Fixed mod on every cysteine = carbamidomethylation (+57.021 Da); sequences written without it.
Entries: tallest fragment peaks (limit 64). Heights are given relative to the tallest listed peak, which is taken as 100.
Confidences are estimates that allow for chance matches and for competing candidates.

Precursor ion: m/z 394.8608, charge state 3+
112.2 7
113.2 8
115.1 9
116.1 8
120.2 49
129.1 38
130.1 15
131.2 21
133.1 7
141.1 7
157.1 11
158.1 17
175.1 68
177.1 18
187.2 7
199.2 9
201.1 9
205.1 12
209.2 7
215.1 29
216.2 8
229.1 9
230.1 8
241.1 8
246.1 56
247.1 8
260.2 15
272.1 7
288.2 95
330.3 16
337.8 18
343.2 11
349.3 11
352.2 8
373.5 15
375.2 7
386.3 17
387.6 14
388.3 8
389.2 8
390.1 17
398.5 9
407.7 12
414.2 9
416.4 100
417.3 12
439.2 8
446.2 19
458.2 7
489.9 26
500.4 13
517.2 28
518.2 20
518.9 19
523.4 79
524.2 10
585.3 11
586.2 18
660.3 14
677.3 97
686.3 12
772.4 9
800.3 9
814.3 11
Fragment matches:
Imm-F 120.2
y1-H2O 157.1
y1-NH3 158.1
y1 175.1
a2 177.1
b2-H2O 187.2
b2 205.1
y2 246.1
b3 or y6 2+ 352.2
y3 375.2
y8 2+ 416.4
y4 446.2
y9 2+ 489.9
Top hit: M(ox)GFGATRAEAR [99%]
Elemental formula: C48H79N17O16S | Precursor mass error: -0.5 ppm | Explained intensity: 31% | Bonds covered: 6 of 10 | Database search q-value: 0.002 | Organism: Escherichia coli | Measured neutral mass: 1181.561 Da | Order taken from the database: M1-G2, G4-R7

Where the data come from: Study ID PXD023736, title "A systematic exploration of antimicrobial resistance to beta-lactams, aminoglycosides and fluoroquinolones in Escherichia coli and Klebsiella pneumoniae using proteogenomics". The sample comes from Escherichia coli. Sample conditions: material: cell pellet; medium: Mueller-Hinton II broth; time: overnight culture. Digestion was done with trypsin. The mass spectrometer used was Orbitrap Fusion Lumos, with HCD as the fragmentation method. Fragments were measured at unit resolution, so match them within 0.5 m/z.